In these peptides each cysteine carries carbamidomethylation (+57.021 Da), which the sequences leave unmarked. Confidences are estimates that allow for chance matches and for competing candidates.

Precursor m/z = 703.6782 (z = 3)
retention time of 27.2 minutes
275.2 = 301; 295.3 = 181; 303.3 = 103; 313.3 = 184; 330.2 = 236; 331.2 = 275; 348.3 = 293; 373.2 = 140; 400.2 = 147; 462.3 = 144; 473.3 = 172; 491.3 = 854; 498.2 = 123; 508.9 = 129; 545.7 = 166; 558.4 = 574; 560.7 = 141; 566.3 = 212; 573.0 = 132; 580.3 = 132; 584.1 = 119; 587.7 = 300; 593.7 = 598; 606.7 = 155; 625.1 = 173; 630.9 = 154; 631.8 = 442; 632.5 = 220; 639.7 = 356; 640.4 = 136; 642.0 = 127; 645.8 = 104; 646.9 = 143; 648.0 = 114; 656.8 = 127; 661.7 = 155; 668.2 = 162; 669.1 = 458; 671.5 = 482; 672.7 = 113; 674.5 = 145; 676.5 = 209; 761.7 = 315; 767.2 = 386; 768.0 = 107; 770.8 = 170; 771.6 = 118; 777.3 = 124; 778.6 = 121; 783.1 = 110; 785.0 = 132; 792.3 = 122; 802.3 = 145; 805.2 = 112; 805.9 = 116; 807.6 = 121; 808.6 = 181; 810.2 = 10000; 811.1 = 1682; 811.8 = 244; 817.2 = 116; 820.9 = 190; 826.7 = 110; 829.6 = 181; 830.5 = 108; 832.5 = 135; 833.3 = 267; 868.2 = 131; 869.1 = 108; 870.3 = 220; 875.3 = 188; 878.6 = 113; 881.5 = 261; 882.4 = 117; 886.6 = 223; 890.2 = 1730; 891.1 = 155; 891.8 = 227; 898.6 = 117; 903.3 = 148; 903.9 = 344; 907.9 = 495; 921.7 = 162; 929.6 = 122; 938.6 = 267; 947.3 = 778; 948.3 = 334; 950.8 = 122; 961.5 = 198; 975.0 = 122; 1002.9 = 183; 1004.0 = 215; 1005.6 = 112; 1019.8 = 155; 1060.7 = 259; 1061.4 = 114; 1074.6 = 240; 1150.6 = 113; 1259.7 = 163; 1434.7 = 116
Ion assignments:
y2-H2O+: 330.2
y2+: 348.3
b4+: 491.3
y4+: 558.4
y15+++: 631.8
y10++: 639.7
y5+: 671.5
y12++: 761.7
y13++: 810.2
y14++: 890.2
y15++: 947.3
Peptide: DTNCPEDEQLHVLPLYR[Label:13C(6)15N(4)] (99%)
Molecular formula: C84[13C]6H139N21[15N]4O31S | Theoretical neutral mass: 2107.9872 Da | Mass error: +12.1 ppm | Bonds covered: 8 of 16 | Protein: Methylcytosine dioxygenase TET1 (Tet1, Q3URK3) | Organism: Mus musculus | Neutral mass: 2108.013 Da | Stretches of unproven order: D1-T2, E6-D7, E8-V12, P14-L15, Y16-R17

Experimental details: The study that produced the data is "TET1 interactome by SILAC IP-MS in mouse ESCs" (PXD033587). The sample was prepared from Mus musculus. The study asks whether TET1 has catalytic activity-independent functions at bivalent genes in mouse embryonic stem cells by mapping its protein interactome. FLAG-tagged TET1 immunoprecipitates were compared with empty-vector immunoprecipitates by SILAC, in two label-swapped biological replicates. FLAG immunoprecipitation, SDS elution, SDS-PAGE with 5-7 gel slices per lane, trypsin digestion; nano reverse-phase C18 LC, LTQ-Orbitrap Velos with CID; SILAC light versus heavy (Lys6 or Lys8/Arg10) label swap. The digesting enzyme was trypsin. The fragmentation method was CID, and the measurements were made on LTQ Orbitrap Velos. The fragment scans are low resolution (about ±0.5 m/z).